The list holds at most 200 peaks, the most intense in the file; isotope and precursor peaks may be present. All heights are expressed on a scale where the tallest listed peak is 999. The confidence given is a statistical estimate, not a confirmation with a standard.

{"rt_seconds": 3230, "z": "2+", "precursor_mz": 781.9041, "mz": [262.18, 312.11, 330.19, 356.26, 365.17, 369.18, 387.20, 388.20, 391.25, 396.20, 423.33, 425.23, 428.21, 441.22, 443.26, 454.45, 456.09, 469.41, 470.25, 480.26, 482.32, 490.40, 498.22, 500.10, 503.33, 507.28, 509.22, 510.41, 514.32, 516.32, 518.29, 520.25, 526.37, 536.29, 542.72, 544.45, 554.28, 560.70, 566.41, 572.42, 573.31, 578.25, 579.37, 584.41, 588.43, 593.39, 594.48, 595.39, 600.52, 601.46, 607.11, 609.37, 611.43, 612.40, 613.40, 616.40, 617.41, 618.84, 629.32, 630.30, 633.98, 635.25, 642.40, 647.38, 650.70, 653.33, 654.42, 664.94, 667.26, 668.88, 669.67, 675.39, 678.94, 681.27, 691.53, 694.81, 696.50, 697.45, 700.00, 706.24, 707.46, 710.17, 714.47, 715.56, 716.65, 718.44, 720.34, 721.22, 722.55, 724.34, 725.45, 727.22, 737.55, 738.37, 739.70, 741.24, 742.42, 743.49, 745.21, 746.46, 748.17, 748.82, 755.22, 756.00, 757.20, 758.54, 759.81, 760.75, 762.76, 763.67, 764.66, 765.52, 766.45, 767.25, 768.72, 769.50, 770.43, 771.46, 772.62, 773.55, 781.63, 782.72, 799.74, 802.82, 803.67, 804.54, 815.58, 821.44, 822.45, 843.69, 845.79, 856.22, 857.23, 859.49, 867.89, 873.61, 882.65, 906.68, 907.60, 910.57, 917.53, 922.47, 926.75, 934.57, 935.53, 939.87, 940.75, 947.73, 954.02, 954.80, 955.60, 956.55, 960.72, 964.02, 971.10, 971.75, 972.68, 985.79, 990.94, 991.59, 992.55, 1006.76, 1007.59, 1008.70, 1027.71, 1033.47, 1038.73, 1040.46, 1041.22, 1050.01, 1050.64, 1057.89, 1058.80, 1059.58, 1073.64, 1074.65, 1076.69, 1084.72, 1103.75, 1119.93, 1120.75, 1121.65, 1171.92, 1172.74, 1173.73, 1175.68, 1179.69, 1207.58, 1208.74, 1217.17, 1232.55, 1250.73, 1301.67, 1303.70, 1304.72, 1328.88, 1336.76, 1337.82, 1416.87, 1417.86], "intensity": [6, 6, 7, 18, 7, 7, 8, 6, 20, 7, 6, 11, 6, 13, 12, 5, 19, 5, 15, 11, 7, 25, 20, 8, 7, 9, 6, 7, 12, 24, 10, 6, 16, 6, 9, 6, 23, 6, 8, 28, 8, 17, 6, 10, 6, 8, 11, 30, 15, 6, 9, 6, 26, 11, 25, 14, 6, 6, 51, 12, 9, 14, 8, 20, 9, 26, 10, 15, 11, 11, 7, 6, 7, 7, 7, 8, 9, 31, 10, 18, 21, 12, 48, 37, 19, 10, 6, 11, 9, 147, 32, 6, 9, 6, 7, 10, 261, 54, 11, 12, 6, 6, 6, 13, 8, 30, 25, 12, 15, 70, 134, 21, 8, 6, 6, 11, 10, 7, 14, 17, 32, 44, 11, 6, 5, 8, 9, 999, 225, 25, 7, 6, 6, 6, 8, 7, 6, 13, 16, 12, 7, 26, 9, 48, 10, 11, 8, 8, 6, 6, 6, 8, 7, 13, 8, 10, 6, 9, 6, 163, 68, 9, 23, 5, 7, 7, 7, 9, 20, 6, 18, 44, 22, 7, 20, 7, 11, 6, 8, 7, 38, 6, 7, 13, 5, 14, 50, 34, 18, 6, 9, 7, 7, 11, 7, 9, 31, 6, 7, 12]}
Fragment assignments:
y4	490.40
y5 +Y	653.33
y6 +A	724.34
y7 +P	821.44
y8 +I	934.57
y9 +G	991.59
y10 +E	1120.75
y11 +S	1207.58
y12 +E	1336.76
b5	572.42
b6 +G	629.32
b7 +I	742.42
b10 +PAY	1073.64
y6-NH3	707.46
b5-H2O	554.28
b6-H2O	611.43
a7	714.47
b5 M+1	573.31
b6-H2O M+1	612.40
b6 M+1	630.30
y5 M+1	654.42
b7 M+1	743.49
y7 M+1	822.45
y8 M+1	935.53
y9 M+1	992.55
b10 M+1	1074.65
y10 M+1	1121.65
y11 M+1	1208.74
y12 M+1	1337.82
Candidates, best first:
#1 ILESEGIPAYVESR: 0.99
Modifications: none
Calculated mass: 1561.7988 Da
Mass error: -3.3 ppm
Bonds covered: 9 of 13
Protein's organism: Butyrivibrio fibrisolvens
Order taken from the database: V11-R14

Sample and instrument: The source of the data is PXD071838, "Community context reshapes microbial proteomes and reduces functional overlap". Peptides were generated by digestion with trypsin. Fragmentation | CID. Low-resolution MS/MS; allow 0.5 m/z on fragment masses.